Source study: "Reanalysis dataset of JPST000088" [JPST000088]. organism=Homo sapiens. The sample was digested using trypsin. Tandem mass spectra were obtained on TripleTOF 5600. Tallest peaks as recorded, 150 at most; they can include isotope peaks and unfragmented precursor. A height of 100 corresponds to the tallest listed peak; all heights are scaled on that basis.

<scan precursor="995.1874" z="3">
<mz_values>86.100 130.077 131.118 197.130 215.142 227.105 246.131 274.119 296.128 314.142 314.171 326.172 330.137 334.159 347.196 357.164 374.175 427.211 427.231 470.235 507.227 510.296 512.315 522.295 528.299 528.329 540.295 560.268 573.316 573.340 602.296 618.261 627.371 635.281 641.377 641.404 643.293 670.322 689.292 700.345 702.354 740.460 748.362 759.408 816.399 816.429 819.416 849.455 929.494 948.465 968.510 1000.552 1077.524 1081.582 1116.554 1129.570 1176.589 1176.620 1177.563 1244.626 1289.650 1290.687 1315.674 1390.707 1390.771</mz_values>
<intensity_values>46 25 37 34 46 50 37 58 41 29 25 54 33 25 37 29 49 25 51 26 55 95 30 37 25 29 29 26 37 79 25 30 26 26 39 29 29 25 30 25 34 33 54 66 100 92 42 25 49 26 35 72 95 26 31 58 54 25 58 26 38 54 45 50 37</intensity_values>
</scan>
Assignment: AEITLLVQGQELPEFWEALGGEPSEIK
Probability: 0.90
Could also be: nothing close
PTMs: none
Precursor mass error: +5.9 ppm
Matched intensity: 20%
Bonds covered: 10 of 26
Protein match: Protein flightless-1 homolog (FLII, Q13045)
Location: 688-714
Organism: Homo sapiens
Neutral mass: 2982.540 Da
Stretches of unproven order: A1-I3, T4-L5, Q8-F15, E17-A18, P23-K27
Ions assigned: 314.171 b3 | 510.296 b5-H2O | 528.299 b5 | 573.316 y5 | 641.377 b6 | 702.354 y6 | 740.460 b7 | 816.399 y8 | 929.494 y9 | 1129.570 y11 | 1315.674 y12